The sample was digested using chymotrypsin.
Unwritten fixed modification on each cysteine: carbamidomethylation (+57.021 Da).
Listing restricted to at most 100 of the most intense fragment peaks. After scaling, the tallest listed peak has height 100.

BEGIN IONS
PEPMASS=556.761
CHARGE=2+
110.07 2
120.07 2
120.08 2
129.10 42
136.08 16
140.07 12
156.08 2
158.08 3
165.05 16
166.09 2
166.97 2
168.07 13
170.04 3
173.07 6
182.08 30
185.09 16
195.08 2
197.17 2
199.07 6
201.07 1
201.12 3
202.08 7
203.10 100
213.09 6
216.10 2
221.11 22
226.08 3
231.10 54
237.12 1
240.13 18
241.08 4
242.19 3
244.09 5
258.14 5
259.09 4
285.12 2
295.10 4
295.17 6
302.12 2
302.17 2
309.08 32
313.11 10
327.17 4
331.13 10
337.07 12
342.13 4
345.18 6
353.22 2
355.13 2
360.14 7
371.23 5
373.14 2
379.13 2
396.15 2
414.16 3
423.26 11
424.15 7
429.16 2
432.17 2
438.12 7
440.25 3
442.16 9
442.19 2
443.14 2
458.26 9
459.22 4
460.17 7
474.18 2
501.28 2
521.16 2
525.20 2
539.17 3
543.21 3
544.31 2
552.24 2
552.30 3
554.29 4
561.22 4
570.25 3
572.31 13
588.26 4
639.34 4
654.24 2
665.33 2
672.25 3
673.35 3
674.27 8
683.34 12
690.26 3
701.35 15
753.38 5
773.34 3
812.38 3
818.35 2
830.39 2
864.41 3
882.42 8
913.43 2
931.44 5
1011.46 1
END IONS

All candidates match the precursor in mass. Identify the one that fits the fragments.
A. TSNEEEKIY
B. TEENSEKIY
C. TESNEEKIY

Candidate B: TEENSEKIY.

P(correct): 99%
Annotated peaks: 136.08: imm(Y) | 182.08: y1 | 203.10: a2 | 213.09: b2-H2O | 231.10: b2 | 295.17: y2 | 313.11: int. ENS-H2O | 327.17: int. SEK-H2O | 331.13: int. ENS | 342.13: b3-H2O | 345.18: int. SEK | 353.22: int. EKI-H2O | 355.13: int. EEN-H2O | 360.14: b3 | 371.23: int. EKI | 373.14: int. EEN | 423.26: y3 | 458.26: int. SEKI | 459.22: int. NSEK | 460.17: int. EENS | 474.18: b4 | 543.21: b5-H2O | 552.30: y4 | 561.22: b5 | 639.34: y5 | 672.25: b6-H2O | 690.26: b6 | 753.38: y6 | 818.35: b7 | 864.41: y7-H2O | 882.42: y7 | 913.43: b8-H2O | 931.44: b8 | 1011.46: y8